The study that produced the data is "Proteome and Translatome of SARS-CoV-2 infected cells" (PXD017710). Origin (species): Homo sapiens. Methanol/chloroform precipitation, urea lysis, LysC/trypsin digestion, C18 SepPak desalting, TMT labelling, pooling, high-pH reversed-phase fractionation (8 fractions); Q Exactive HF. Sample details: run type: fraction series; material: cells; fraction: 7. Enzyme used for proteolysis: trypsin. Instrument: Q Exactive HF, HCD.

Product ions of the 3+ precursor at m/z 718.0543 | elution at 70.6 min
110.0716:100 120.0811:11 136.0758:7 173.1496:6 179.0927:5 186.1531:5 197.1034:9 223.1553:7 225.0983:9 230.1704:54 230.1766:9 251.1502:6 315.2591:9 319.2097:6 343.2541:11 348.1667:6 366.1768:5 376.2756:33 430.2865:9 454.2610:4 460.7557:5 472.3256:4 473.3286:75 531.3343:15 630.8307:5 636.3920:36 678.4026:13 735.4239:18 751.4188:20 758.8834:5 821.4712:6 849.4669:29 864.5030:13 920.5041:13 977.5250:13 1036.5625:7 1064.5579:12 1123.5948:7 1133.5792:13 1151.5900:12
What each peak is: 376.2756 y(1)+ | 473.3286 y(2)+ | 636.3920 y(3)+ | 751.4188 y(4)+ | 864.5030 y(5)+ | 343.2541 b(1)+ | 430.2865 b(2)+ | 531.3343 b(3)+ | 678.4026 b(4)+ | 735.4239 b(5)+ | 849.4669 b(6)+ | 920.5041 b(7)+ | 977.5250 b(8)+ | 1064.5579 b(9)+ | 1151.5900 b(10)+ | 758.8834 b(13)++ | 1133.5792 b(10)-H2O+ | 315.2591 a(1)+ | 821.4712 a(6)+ | 1036.5625 a(9)+ | 1123.5948 a(10)+ | 197.1034 SH-CO internal | 223.1553 HL-CO internal | 225.0983 SH internal | 251.1502 HL internal | 366.1768 HLD internal | 110.0716 imm. H | 120.0811 imm. F | 136.0758 imm. Y | 230.1704 cleaved tag
Suggested sequence: (tmt)-LSTFGNAGSSHLDYPK(tmt), probability 99%
PTMs: a TMT 6/10/11-plex tag on the N-terminus and a TMT 6/10/11-plex tag on K16
Theoretical neutral mass: 2151.1366 Da
Error: +2.1 ppm
Share of listed intensity explained: 91%
Cleavages seen: 15 of 15
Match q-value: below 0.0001
Source protein: Cell cycle checkpoint protein RAD1 (RAD1, O60671)
Neutral mass: 2151.141 Da
Order not fixed by the main ion series: none